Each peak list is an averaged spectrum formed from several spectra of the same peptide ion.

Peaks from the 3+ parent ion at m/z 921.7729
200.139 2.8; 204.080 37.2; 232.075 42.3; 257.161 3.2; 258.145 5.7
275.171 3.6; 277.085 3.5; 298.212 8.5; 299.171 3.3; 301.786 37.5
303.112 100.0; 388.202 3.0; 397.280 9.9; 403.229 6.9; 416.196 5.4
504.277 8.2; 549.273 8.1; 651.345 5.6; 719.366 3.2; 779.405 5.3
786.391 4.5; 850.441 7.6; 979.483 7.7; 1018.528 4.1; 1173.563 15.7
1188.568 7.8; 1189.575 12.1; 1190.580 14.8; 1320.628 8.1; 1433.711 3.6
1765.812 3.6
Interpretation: C[Carbamidomethyl]AALNENLLDSELFGHEAGAFTGAQK
Posterior probability: 99%
PTMs: carbamidomethylation on C1
Theoretical neutral mass: 2762.2970 Da
Protein: Psp operon transcriptional activator (pspF, P37344)
Location: 65-90
Species: Escherichia coli
Order taken from the database: C1-A2, N5-E12, G15-H16, G19-A20, G23-A24, Q25-K26
Fragment annotation:
b3	303.11
b2	232.08
a2	204.08
y12	1173.56
y5	504.28
y13	1320.63
y10	979.48
y9	850.44
y4	403.23
y2-NH3	258.15
y6	651.35
b4	416.20
y8	779.41
y2	275.17
y14	1433.71
internal-ALN	299.17
y2-H2O	257.16
a4	388.20

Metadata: Species: Escherichia coli. Note that fragmentation was by HCD.